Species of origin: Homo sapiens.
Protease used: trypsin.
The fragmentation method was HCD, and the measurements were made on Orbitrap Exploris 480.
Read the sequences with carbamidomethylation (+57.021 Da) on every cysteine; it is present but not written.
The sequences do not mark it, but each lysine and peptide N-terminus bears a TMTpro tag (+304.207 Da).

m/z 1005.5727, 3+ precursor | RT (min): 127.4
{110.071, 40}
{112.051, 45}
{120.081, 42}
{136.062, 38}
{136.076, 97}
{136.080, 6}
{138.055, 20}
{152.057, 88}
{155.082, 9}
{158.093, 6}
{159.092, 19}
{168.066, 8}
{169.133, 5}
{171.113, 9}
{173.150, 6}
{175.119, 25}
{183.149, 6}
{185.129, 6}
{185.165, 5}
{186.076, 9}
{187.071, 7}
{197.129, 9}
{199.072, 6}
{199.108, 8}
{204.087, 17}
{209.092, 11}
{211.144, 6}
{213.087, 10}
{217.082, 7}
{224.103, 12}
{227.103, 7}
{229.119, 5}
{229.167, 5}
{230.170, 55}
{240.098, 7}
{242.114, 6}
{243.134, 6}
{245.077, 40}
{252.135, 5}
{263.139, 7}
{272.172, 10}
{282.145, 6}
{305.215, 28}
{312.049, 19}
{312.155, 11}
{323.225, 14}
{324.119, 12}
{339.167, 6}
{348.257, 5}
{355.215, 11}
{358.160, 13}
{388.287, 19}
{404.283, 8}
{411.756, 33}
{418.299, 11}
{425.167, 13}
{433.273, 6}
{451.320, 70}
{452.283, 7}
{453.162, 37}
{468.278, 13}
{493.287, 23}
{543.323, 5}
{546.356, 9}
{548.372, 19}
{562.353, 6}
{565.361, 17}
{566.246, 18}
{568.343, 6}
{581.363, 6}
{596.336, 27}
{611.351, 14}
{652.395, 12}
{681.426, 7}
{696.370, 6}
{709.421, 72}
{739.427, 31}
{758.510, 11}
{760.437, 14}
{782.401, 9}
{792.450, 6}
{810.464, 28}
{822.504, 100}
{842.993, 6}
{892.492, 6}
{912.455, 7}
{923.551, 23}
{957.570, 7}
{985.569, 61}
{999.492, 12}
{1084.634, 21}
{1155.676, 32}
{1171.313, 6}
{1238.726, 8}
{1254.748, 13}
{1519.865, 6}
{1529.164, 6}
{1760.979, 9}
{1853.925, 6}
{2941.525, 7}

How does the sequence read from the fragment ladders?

The uncharged mass of the precursor at m/z 1005.5727 (3+) is 3013.696 Da.

y series, read from the C-terminus, starting from water plus a proton (19.018):
y1 451.320: +432.302 = K(+304.21)
y2 565.361: +114.041 = N
y3 652.395: +87.034 = S
y4 739.427: +87.032 = S
y5 810.464: +71.037 = A
y6 923.551: +113.087 = L/I
y ion 1238.726: +315.175 = a gap of unknown composition
y ion 1519.865: +281.139 = a gap of unknown composition
y ion 1760.979: +241.114 = a gap of unknown composition
How far from the last y ion to MH+? 1253.72 = a gap of unknown composition

b series, read from the N-terminus, starting from a proton (1.007):
b1 468.278: +467.271 = Y with the terminal +304.21
b2 596.336: +128.058 = Q
b3 709.421: +113.085 = L/I
b4 822.504: +113.083 = L/I
b5 985.569: +163.065 = Y
b6 1084.634: +99.065 = V
b7 1155.676: +71.042 = A
b8 1254.748: +99.072 = V

Reading, N- to C-terminus: YQLLYVAV[241.114 Da][281.139 Da][315.175 Da]LASSNK (unresolved stretches are given as masses). I and L are not distinguished.

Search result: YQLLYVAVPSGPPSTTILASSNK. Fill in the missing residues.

- PSG: calculated 241.106, observed 241.114
- PPS: calculated 281.138, observed 281.139
- TTI: calculated 315.179, observed 315.175
Whole peptide: calculated 3013.699 Da, measured 3013.696.

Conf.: 99%
Assigned peaks: 451.320 = y1 +K, 565.361 = y2 +N, 652.395 = y3 +S, 739.427 = y4 +S, 810.464 = y5 +A, 923.551 = y6 +L, 1238.726 = y9 +TTI, 1519.865 = y12 +PPS, 760.437 = y12++, 1760.979 = y15 +PSG, 468.278 = b1 +Y, 596.336 = b2 +Q, 709.421 = b3 +L, 822.504 = b4 +L, 985.569 = b5 +Y, 1084.634 = b6 +V, 1155.676 = b7 +A, 1254.748 = b8 +V, 792.450 = y5-H2O, 611.351 = y9-NH3++, 568.343 = a2, 681.426 = a3, 957.570 = a5, 224.103 = int. PSG-H2O, 242.114 = int. PSG, 252.135 = int. GPP, 282.145 = int. PPS, 339.167 = int. PSGP, 136.076 = Y immonium, 305.215 = intact tag